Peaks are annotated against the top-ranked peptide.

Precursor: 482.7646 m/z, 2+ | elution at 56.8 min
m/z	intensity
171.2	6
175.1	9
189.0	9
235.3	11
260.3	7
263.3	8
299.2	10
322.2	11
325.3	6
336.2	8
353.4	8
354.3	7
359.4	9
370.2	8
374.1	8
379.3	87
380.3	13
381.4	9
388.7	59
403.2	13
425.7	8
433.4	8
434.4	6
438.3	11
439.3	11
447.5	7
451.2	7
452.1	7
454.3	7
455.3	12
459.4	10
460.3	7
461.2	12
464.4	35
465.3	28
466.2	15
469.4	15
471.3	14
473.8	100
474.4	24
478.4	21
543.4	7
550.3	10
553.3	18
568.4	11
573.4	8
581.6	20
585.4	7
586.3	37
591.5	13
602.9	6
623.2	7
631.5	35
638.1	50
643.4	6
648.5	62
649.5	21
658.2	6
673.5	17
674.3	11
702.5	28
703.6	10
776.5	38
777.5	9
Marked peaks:
| m/z | ion |
|---|---|
| 175.1 | y1+ +R |
| 322.2 | y2+ +F |
| 379.3 | y3+ +G |
| 478.4 | y4+ +V |
| 591.5 | y5+ +L |
| 648.5 | y6+ +G |
| 776.5 | y7+ +Q |
| 388.7 | y7++ |
| 189.0 | b2+ +ST |
| 586.3 | b6+ |
| 643.4 | b7+ +G |
| 573.4 | y5-H2O+ |
| 631.5 | y6-NH3+ |
| 171.2 | b2-H2O+ |
| 299.2 | b3-H2O+ |
| 469.4 | b5-H2O+ |
| 568.4 | b6-H2O+ |
| 473.8 | precursor-H2O++ |
| 380.3 | y3+ M+1 |
| 649.5 | y6+ M+1 |
| 777.5 | y7+ M+1 |
Plausible peptides:
* STQGLVGFR (near certain, 99%)
Modified residues: none
Molecular formula: C42H69N13O13
Intensity explained: 52%
Backbone bonds with an ion: 7 of 8
From protein: Lipoprotein (MXAN_6658, Q1CXU8)
Protein positions: 475-483
Neutral mass: 963.515 Da

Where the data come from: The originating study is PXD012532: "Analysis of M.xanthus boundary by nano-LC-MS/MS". The sample originates from Myxococcus xanthus DK 1622. Proteomics of Myxococcus xanthus colony boundaries formed between wild-type DK1622 and the incompatible immunity mutant ΔMXAN_0049 on agar plates. Cells from the boundary zone are compared with cells from non-boundary interaction zones (DK1622 against DK1622 and ΔMXAN_0049 against ΔMXAN_0049), with three biological replicates each. Sample conditions: strain: DK1622; material: colony cells from interaction zone; medium: CTT agar (1.5%); pairing: wild type with wild type (non-boundary); genotype: wild type. The peptides result from digestion with trypsin. MS2 spectra: CID, acquired on LTQ Orbitrap Velos. Fragment tolerance: 0.5 m/z.